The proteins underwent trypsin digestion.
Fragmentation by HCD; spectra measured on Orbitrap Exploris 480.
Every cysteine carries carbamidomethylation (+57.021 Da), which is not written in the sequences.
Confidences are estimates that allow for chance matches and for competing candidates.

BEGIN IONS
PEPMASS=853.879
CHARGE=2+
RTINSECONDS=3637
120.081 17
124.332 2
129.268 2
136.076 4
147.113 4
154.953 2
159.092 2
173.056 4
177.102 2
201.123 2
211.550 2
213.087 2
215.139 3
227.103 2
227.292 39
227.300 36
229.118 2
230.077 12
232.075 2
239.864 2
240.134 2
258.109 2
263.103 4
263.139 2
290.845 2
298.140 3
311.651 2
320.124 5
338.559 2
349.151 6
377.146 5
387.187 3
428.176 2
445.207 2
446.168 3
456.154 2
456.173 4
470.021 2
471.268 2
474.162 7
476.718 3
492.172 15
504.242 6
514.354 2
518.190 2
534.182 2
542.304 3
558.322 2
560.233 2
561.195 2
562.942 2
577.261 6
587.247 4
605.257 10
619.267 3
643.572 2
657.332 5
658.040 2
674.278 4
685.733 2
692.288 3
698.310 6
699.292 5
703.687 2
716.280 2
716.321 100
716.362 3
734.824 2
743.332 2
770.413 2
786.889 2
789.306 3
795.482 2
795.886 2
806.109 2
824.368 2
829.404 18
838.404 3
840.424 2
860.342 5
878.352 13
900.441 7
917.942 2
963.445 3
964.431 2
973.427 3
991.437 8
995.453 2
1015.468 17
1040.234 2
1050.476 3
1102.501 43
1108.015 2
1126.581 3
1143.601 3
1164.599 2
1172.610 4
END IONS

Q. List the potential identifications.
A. DGGFDLSDALPDNENK [almost certain, 99%]

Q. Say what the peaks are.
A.
120.081 → imm(F)
147.113 → y1
173.056 → b2
201.123 → internal-LS
213.087 → internal-PD
229.118 → internal-DL
230.077 → b3
263.103 → internal-FD
320.124 → internal-GFD
349.151 → a4
377.146 → b4
387.187 → internal-LSDA
456.173 → internal-PDNE
474.162 → b5-H2O
492.172 → b5
504.242 → y4
577.261 → a6
587.247 → b6-H2O
605.257 → b6
619.267 → y5
674.278 → b7-H2O
692.288 → b7
698.310 → y6-H2O
699.292 → y6-NH3
716.321 → y6
789.306 → b8-H2O
829.404 → y7
860.342 → b9-H2O
878.352 → b9
900.441 → y8
963.445 → a10
973.427 → b10-H2O
991.437 → b10
1015.468 → y9
1102.501 → y10